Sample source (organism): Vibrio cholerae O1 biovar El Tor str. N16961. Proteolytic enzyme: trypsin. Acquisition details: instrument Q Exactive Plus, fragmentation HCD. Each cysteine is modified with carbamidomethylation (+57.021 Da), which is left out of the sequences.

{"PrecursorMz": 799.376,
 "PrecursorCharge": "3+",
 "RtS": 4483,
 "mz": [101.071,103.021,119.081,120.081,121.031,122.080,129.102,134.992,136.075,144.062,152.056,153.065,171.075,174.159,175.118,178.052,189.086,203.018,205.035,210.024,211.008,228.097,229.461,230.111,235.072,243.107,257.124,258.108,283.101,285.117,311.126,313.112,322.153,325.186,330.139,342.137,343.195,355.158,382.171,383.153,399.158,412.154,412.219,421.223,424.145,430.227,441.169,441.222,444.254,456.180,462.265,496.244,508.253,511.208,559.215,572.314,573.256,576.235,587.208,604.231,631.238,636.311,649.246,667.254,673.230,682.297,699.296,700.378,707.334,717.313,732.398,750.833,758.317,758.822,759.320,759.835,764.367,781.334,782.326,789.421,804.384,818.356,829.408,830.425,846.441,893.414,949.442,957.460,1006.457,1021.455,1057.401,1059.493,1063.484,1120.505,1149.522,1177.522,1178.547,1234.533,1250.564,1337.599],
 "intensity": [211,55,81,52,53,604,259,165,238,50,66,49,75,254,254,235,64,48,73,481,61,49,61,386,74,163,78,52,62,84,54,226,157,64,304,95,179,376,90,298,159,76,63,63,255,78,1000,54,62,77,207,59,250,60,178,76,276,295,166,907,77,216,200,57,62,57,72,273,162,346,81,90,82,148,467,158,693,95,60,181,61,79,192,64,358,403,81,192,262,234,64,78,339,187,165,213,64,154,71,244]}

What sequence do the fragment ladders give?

The precursor is at m/z 799.376, its charge is 3+, and its neutral mass is 2395.106 Da.

y-ion series, C-terminus onward, starting at 19.018 (water plus a proton):
y1 175.118: +156.100 = R
y2 322.153: +147.035 = M(+15.99)
y3 421.223: +99.070 = V
y4 508.253: +87.030 = S
y5 636.311: +128.058 = Q
y6 707.334: +71.023 = A
y7 764.367: +57.033 = G
y8 893.414: +129.047 = E
y9 1021.455: +128.041 = Q
y10 1149.522: +128.067 = Q
y11 1250.564: +101.042 = T
y12 1337.599: +87.035 = S
Step from the final y ion to the whole peptide (MH+): 1058.51 = a gap of unknown composition

b ladder, read from the N-terminal end, beginning with a proton (1.007):
b ion 313.112: +312.105 = a gap of unknown composition
b ion 441.169: +128.057 = Q
b ion 604.231: +163.062 = Y
b ion 717.313: +113.082 = L/I
b ion 818.356: +101.043 = T
b ion 1059.493: +241.137 = possibly L/I + Q

The steps fix (312.105 Da)QYLT(241.137 Da)STQQEGAQSVM[Oxidation]R, where a mass stands for residues that they leave open. Leu and Ile weigh the same, so both are written L.

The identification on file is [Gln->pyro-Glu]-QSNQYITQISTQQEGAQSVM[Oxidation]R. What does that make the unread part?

[Gln->pyro-Glu]-QSN accounts for the 312.105 gap (calc. 312.107).
QI accounts for the 241.137 gap (calc. 241.143).
Its calculated mass is 2395.107 Da, and the precursor gives 2395.106.

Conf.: almost certain
Explained peaks: y(1) = 175.118, y(2) = 322.153, y(3) = 421.223, y(4) = 508.253, y(5) = 636.311, y(6) = 707.334, y(7) = 764.367, y(8) = 893.414, y(9) = 1021.455, y(10) = 1149.522, y(11) = 1250.564, y(12) = 1337.599, b(3) = 313.112, b(4) = 441.169, b(5) = 604.231, b(6) = 717.313, b(7) = 818.356, b(9) = 1059.493, y(2)-NH3(2+) = 153.065, y(4)-CH4SO = 444.254, y(5)-CH4SO = 572.314, y(8)-CH4SO = 829.408, b(4)-NH3 = 424.145, b(5)-NH3 = 587.208, b(6)-H2O = 699.296, a(2) = 171.075, a(3) = 285.117, a(5) = 576.235, internal-GAQ = 257.124, internal-EGA = 258.108, internal-ITQ-H2O = 325.186, internal-SNQ = 330.139, internal-ITQ = 343.195, internal-TQIS = 430.227, immonium Q = 101.071, immonium Y = 136.075